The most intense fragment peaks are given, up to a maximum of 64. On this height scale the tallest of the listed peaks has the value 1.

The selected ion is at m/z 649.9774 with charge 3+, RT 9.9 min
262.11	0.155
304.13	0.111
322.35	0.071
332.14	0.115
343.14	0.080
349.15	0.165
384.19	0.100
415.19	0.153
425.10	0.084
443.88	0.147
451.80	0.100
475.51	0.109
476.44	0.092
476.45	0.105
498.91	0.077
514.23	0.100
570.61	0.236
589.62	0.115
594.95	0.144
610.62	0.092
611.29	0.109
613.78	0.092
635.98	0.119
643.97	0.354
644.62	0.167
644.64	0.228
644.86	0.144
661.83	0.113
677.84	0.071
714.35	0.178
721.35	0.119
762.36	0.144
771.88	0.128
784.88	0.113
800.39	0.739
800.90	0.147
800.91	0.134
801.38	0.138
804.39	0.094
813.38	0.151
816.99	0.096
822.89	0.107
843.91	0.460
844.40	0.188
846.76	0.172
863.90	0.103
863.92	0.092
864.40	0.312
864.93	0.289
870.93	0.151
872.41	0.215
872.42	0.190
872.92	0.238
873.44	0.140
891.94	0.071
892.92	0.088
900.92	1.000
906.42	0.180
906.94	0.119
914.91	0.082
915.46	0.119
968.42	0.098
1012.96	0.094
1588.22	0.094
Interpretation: FGGSGTSSRPSSNRSYVTT
P(correct): 90%
Molecular formula: C80H126N26O31
Theoretical neutral mass: 1946.9082 Da
Matched intensity: 39%
Bond coverage: 8 of 18
Source protein: Vimentin (Vim, P20152)
Measured neutral mass: 1946.910 Da
Annotated peaks:
349.15: b4+
643.97: prec-H2O+++
677.84: y12++
721.35: y13++
771.88: y14++
800.39: y15++
843.91: y16++
863.90: y17-NH3++
864.40: b17++
872.42: y17++
872.92: y17++ isotope
891.94: y18-H2O++
900.92: y18++
906.42: b18-NH3++

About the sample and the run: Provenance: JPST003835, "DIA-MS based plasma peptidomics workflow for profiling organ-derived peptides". The biological source of the sample is Mus musculus. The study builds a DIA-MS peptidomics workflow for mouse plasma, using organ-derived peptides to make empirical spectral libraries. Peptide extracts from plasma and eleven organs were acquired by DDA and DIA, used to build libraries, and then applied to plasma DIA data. Conditions of this sample: material: plasma; extract: endogenous peptide extract. Protease: none. Measured on timsTOF HT.